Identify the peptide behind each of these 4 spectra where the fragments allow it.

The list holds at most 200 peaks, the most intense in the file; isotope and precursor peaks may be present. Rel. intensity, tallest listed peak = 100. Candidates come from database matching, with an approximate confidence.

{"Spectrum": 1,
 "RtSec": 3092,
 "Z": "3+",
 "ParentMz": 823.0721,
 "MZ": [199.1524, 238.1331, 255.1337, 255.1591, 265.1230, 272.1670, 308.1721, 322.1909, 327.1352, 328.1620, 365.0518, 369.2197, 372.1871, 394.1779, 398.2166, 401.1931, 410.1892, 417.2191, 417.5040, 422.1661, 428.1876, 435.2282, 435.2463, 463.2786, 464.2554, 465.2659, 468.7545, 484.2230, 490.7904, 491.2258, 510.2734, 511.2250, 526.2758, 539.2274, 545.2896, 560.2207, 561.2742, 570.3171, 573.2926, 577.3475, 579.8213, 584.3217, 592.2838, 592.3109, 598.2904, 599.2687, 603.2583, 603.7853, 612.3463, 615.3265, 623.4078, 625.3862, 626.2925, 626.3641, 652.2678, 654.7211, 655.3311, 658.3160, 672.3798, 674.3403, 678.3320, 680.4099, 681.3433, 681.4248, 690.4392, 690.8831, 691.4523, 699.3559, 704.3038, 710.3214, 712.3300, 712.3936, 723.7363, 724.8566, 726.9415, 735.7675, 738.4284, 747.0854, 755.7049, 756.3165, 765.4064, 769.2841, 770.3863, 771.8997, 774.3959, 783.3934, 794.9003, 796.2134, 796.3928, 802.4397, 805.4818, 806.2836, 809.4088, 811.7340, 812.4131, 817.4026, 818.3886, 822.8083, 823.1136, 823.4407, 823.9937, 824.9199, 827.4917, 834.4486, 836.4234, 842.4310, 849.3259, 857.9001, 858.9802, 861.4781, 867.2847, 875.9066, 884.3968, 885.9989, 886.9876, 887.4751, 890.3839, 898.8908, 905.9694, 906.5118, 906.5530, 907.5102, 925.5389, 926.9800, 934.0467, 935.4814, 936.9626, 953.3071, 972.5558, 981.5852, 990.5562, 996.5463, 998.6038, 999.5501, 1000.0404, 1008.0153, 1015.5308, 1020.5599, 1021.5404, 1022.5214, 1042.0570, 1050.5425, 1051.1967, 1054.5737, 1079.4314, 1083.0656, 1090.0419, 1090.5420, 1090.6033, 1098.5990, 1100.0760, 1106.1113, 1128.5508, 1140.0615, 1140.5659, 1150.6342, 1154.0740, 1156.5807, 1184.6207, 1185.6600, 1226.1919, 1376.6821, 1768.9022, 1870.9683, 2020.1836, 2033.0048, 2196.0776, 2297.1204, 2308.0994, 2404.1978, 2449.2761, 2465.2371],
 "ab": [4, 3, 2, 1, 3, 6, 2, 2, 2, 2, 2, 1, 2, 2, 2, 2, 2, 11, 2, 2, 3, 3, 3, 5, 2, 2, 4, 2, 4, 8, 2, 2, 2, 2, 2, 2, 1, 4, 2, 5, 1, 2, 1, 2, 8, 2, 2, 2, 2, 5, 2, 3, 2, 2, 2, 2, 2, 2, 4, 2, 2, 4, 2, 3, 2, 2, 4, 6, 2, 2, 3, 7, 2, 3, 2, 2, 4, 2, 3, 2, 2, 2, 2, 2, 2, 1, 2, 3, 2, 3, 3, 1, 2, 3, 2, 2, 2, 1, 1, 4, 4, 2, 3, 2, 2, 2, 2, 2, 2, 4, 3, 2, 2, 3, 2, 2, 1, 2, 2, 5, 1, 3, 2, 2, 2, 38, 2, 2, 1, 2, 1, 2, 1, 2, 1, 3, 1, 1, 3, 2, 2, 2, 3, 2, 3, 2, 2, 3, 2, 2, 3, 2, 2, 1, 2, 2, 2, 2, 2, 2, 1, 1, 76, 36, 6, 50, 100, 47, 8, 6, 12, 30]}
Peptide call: [+57.0215]-LTYYTPEYETKDTDILAAFR, 0.85; else none of these, 0.15
Share of listed intensity explained: 48% | Order not fixed by the main ion series: Y8-K11, T13-D14, L16-A18, F19-R20
Annotated peaks:
  322.1909 y(2)
  577.3475 y(5)
  690.4392 y(6)
  906.5118 y(8)
  1021.5404 y(9)
  771.8997 y(13)^2
  836.4234 y(14)^2
  1768.9022 y(15)
  935.4814 y(16)^2
  2033.0048 y(17)
  2196.0776 y(18)
  2297.1204 y(19)
  272.1670 b(2)
  435.2282 b(3)
  598.2904 b(4)
  796.3928 b(6)
  1008.0153 y(17)-H2O^2
  1090.0419 y(18)-NH3^2
  1140.0615 y(19)-H2O^2
  417.2191 b(3)-H2O
  817.4026 precursor-NH3^3
  265.1230 internal-TY
  327.1352 internal-YY
  428.1876 internal-TYY
  907.5102 y(8) M+1
  1090.5420 y(18)-NH3^2 M+1
  1140.5659 y(19)-H2O^2 M+1

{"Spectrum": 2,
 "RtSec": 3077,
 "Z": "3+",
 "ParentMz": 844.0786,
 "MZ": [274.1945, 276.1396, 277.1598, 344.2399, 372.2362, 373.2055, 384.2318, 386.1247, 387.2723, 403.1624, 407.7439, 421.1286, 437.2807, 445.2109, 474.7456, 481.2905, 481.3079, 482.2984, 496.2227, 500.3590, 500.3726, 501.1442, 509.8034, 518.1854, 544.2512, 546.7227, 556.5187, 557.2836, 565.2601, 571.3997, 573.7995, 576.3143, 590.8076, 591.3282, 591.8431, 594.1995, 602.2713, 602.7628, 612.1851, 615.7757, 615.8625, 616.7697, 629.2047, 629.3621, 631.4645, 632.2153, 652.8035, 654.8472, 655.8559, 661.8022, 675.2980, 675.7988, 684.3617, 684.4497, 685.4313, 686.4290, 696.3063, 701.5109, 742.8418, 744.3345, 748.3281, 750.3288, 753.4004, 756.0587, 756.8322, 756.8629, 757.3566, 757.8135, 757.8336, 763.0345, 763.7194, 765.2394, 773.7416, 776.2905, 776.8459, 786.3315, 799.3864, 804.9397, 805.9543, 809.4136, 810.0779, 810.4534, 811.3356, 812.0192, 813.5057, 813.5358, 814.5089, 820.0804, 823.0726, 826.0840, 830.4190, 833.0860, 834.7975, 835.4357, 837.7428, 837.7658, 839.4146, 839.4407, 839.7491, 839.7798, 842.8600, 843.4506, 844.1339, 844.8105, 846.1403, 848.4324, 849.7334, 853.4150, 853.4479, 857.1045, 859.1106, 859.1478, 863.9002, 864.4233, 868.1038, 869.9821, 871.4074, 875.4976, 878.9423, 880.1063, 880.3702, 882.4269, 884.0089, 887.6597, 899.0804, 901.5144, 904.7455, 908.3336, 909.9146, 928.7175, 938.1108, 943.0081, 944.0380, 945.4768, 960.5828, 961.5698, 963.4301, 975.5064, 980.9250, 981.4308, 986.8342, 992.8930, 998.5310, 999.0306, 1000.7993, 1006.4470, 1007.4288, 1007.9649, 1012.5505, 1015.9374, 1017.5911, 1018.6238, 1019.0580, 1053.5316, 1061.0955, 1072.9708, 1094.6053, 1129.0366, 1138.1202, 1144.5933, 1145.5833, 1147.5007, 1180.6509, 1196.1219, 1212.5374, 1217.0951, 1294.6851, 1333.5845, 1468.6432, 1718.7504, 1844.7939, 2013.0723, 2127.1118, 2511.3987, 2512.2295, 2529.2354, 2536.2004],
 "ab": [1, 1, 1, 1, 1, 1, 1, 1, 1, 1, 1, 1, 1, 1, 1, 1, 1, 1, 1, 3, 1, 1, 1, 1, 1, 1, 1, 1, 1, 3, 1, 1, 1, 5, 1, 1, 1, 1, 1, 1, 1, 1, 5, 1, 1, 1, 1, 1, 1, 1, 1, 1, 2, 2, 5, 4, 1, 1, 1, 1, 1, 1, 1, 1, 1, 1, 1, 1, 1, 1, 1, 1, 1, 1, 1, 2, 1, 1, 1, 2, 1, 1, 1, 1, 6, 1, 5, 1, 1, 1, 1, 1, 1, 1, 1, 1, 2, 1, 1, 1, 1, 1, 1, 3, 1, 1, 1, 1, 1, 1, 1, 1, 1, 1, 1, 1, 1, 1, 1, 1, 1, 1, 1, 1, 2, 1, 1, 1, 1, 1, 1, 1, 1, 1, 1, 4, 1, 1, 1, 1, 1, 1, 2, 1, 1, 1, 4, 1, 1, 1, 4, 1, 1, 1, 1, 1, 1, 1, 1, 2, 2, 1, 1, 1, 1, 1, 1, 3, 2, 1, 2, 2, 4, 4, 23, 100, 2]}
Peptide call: QNC[+57.0215]DQFEKLGEYGFQNALIVR via the M+1 peak, 0.55; else QN[+0.9840]C[+57.0215]DQFEKLGEYGFQNALIVR, 0.20; else QNC[+57.0215]DQ[+0.9840]FEKLGEYGFQNALIVR, 0.05; else Q[+0.9840]NC[+57.0215]DQFEKLGEYGFQNALIVR, 0.05
From protein: Albumin (ALB, P02769)
Annotated peaks, assuming the first:
  274.1945 y(2)
  387.2723 y(3)
  500.3590 y(4)
  571.3997 y(5)
  685.4313 y(6)
  813.5057 y(7)
  960.5828 y(8)
  1017.5911 y(9)
  1180.6509 y(10)
  2127.1118 y(18)
  675.2980 b(11)^2
  756.8322 b(12)^2
  1844.7939 b(15)
  501.1442 b(4)-NH3
  629.2047 b(5)-NH3
  602.2713 b(10)-NH3^2
  748.3281 b(12)-NH3^2
  1006.4470 b(17)-H2O^2
  837.7428 precursor-H2O^3
  2529.2354 precursor
  675.7988 b(11)^2 M+1
  686.4290 y(6) M+1
  814.5089 y(7) M+1

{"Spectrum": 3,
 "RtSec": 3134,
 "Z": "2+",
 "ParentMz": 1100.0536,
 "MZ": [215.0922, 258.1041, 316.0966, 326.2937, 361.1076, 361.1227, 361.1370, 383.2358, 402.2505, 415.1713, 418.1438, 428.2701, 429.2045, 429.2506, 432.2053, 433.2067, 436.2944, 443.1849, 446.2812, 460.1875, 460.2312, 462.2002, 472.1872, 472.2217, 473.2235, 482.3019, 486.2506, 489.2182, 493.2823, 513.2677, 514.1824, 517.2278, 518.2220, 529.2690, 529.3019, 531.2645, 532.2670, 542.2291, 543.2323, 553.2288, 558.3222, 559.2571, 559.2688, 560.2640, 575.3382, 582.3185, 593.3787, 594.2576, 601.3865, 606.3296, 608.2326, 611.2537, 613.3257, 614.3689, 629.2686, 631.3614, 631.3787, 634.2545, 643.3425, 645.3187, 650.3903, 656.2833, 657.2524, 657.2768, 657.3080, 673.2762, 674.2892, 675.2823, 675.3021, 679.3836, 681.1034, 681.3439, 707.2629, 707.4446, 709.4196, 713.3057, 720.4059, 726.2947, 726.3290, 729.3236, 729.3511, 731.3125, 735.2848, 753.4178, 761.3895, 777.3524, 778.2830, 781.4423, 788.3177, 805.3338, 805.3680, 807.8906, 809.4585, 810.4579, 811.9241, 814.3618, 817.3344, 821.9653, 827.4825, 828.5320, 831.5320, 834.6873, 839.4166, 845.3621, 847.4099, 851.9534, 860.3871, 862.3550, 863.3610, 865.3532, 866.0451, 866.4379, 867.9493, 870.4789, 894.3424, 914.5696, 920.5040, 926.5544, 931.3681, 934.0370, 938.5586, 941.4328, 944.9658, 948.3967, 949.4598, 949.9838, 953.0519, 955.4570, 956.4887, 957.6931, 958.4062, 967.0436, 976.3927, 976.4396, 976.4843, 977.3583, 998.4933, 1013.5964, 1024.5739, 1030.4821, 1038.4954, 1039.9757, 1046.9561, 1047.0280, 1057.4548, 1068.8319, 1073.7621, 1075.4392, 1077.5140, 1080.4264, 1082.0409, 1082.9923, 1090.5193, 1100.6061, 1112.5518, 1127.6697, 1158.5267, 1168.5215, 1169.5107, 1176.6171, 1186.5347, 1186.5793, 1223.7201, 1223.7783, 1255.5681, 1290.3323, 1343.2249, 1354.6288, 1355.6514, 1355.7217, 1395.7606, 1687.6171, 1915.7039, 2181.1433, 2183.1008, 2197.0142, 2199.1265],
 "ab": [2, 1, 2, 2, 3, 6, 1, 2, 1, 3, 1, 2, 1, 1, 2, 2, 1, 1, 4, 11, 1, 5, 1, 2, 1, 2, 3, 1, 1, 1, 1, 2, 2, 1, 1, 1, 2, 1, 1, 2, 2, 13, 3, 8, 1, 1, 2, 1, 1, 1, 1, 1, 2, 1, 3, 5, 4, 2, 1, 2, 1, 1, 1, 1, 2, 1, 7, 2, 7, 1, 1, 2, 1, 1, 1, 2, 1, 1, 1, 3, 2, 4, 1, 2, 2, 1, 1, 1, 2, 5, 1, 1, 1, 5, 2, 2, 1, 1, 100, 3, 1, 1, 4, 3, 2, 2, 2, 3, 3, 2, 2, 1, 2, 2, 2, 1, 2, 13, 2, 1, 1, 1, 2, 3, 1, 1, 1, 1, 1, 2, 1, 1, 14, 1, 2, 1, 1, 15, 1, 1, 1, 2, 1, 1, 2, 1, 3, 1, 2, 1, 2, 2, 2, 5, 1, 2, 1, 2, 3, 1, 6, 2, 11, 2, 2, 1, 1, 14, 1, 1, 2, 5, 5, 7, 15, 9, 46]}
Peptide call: [+57.0215]-GMDVVDMGNPLSVPVGGATLGR, 0.70; else none of these, 0.30
Annotated peaks:
  446.2812 y(4)
  631.3614 y(7)
  827.4825 y(9)
  926.5544 y(10)
  1013.5964 y(11)
  1223.7201 y(13)
  870.4789 y(18)^2
  361.1227 b(3)
  460.1875 b(4)
  559.2571 b(5)
  674.2892 b(6)
  805.3338 b(7)
  862.3550 b(8)
  976.3927 b(9)
  1186.5347 b(11)
  428.2701 y(4)-H2O
  429.2506 y(4)-NH3
  809.4585 y(9)-H2O
  810.4579 y(9)-NH3
  811.9241 y(17)-H2O^2
  656.2833 b(6)-H2O
  1168.5215 b(11)-H2O
  1169.5107 b(11)-NH3
  1255.5681 b(12)-H2O
  1354.6288 b(13)-H2O
  531.2645 a(5)
  948.3967 a(9)
  2199.1265 precursor
  383.2358 internal-SVPV
  418.1438 internal-DMGN
  429.2045 internal-DVVD
  560.2640 b(5) M+1
  863.3610 b(8) M+1

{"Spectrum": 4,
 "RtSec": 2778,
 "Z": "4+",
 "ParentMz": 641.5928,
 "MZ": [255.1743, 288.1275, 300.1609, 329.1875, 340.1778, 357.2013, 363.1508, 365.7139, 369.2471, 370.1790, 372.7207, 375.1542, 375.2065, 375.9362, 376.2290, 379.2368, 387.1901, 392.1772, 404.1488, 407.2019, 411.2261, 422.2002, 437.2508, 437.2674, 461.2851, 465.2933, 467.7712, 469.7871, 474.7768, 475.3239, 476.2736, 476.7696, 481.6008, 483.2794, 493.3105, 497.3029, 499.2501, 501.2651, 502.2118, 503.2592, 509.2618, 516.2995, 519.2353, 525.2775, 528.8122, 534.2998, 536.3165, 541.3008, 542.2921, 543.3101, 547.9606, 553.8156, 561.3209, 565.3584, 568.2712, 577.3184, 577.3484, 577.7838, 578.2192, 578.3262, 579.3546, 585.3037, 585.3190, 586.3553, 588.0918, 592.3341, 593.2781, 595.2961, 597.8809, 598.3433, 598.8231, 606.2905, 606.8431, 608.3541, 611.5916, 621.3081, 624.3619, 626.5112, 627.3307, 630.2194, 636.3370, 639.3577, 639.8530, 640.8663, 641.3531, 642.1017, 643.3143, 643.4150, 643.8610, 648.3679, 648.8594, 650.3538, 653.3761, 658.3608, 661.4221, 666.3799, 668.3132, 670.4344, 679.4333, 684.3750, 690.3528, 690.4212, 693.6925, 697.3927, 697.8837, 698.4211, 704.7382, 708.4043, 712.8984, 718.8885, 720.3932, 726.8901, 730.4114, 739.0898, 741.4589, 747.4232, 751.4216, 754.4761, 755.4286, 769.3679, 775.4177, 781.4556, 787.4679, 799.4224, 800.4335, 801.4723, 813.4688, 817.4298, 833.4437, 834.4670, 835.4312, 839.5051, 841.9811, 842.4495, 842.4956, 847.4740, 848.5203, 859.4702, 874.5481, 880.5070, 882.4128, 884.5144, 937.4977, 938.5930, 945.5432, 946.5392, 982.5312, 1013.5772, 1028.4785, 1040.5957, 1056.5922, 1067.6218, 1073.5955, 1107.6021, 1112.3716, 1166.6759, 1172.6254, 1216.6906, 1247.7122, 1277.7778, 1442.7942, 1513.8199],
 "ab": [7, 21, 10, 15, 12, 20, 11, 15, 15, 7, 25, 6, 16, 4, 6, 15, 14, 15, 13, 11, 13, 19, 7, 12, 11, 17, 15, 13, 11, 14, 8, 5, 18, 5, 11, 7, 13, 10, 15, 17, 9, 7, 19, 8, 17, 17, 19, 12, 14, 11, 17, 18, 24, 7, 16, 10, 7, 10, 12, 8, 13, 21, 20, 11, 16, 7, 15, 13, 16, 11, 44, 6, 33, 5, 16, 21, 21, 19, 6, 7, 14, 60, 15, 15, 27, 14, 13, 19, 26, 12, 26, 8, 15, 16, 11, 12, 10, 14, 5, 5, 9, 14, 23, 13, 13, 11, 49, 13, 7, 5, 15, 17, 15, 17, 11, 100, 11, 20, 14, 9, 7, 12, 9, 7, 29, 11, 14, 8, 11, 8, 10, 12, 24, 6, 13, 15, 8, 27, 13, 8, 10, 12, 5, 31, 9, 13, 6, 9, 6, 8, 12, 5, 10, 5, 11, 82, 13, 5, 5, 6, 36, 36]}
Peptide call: unassigned

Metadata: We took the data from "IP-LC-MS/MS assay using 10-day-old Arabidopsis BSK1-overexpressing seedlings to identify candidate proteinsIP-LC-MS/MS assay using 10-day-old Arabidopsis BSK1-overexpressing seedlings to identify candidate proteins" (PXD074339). The sample material stems from Arabidopsis thaliana. Protein digestion was performed with trypsin. Fragment spectra were generated by CID and measured on timsTOF Pro.